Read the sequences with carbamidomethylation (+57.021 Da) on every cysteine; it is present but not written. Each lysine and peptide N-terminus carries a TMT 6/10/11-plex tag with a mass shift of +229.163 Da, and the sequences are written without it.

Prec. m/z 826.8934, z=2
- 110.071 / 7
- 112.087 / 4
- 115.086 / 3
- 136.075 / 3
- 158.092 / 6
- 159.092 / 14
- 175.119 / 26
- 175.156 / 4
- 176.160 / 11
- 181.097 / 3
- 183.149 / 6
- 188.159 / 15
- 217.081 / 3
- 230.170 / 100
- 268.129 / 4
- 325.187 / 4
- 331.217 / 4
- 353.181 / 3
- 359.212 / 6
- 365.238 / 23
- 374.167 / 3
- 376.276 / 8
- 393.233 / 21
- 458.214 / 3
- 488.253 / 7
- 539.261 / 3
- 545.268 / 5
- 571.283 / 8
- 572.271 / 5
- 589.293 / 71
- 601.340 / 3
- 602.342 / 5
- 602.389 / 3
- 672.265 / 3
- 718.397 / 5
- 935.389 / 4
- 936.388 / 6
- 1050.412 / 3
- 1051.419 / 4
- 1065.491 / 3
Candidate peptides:
  YPLN(+0.98)CADPTSER (fairly confident, 85%)
Modifications: deamidation on N4; Molecular formula: C67[13C]4H110N17[15N]O25S; Calculated mass: 1651.7715 Da; Mass error: +0.5 ppm; Share of listed intensity explained: 69%; Bonds covered: 5 of 11; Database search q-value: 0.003; Protein: Tyrosine-protein phosphatase non-receptor type 11 (PTPN11, Q06124); Protein positions: 100-111; Taxon: Homo sapiens
Ions assigned:
112.087: R-NH3 immonium
136.075: Y immonium
158.092: y1-NH3
175.119: y1
217.081: internal SE
230.170: tag ion
365.238: a1
374.167: y3-NH3
393.233: b1
571.283: y5-H2O
572.271: y5-NH3
589.293: y5
672.265: internal PLN(+0.98)CAD
718.397: b4
935.389: y8
1050.412: y9
1051.419: y9 M+1

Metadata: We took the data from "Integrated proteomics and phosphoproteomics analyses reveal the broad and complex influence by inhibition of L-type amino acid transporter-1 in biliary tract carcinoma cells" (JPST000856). The biological source of the sample is Homo sapiens. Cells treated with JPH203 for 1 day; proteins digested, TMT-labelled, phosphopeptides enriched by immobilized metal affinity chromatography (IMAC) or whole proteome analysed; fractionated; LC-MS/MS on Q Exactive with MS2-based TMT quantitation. Recorded for this sample: strain: KKU-100; material: biliary tract cancer cells; extract: whole proteome. Protein digestion was performed with trypsin. Instrument: Q Exactive.